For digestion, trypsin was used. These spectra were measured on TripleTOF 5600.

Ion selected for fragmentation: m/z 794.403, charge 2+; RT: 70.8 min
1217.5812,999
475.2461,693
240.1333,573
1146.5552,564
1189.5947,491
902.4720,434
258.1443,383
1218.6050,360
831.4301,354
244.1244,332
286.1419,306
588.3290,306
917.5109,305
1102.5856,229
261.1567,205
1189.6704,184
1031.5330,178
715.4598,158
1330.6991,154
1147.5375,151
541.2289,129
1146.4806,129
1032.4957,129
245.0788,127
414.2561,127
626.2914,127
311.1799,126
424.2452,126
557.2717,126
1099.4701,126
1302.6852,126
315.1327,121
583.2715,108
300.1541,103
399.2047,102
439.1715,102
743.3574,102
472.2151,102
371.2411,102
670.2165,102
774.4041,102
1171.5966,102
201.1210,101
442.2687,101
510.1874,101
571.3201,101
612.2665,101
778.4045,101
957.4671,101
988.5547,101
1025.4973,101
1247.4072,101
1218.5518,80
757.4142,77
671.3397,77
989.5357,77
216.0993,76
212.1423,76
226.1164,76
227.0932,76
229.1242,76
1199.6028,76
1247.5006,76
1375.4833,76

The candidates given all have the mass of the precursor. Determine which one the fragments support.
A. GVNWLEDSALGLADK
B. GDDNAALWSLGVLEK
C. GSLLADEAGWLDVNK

Which one? C, GSLLADEAGWLDVNK. Matching b and y ions: 0 for A, 0 for B and 11 for C.

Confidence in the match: confident
What each peak is:
m/z 261.16: y2
m/z 475.25: y4
m/z 588.33: y5
m/z 774.40: y6
m/z 831.43: y7
m/z 902.47: y8
m/z 1031.53: y9
m/z 1146.56: y10
m/z 1217.58: y11
m/z 258.14: b3
m/z 442.27: b5
m/z 244.12: y2-NH3
m/z 240.13: b3-H2O
m/z 201.12: int(SL)
m/z 245.08: int(DE)
m/z 300.15: int(LAD)
m/z 472.22: int(GWLD)